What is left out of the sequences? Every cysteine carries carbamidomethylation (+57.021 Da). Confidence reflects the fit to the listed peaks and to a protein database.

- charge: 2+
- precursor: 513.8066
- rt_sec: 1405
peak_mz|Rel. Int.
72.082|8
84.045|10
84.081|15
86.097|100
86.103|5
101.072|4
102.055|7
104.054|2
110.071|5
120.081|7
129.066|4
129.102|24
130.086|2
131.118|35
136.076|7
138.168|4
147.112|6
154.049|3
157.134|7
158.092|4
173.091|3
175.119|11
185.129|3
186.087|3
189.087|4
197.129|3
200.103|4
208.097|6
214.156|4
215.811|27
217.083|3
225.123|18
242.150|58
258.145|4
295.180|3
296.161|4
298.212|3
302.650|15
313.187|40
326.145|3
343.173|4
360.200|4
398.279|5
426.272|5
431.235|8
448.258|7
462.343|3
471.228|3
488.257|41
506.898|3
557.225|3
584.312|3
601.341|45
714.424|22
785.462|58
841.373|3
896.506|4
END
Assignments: 175.119 (y(1)+ +R), 360.200 (y(3)+ +GQ), 431.235 (y(4)+ +A), 488.257 (y(5)+ +G), 601.341 (y(6)+ +L), 714.424 (y(7)+ +I), 785.462 (y(8)+ +A), 242.150 (b(2)+ +LQ), 313.187 (b(3)+ +A), 426.272 (b(4)+ +I), 158.092 (y(1)-NH3+), 343.173 (y(3)-NH3+), 471.228 (y(5)-NH3+), 584.312 (y(6)-NH3+), 225.123 (b(2)-NH3+), 295.180 (b(3)-H2O+), 296.161 (b(3)-NH3+), 214.156 (a(2)+), 129.066 (int. GA), 157.134 (int. AI-CO), 185.129 (int. AI), 186.087 (int. GQ), 200.103 (int. QA), 298.212 (int. AIL), 84.045 (Q-NH3 immonium), 86.097 (L/I immonium), 101.072 (Q immonium)
Top candidate: LQAILGAGQR
Posterior probability: 0.99
Precursor mass error: +0.5 ppm
Matched intensity: 68%
Protein match: Spectrin alpha actinin (EmuJ_000151600, A0A087VZH0)
Neutral mass: 1025.599 Da
Stretches of unproven order: L1-Q2, G8-Q9

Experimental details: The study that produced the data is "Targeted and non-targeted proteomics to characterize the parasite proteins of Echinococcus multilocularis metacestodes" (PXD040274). Taxon: Echinococcus multilocularis. The sample: material: metacestode vesicle tissue; method: nanoLC C18, Q Exactive, data-dependent label-free. The peptides result from digestion with trypsin. Fragmentation method: HCD.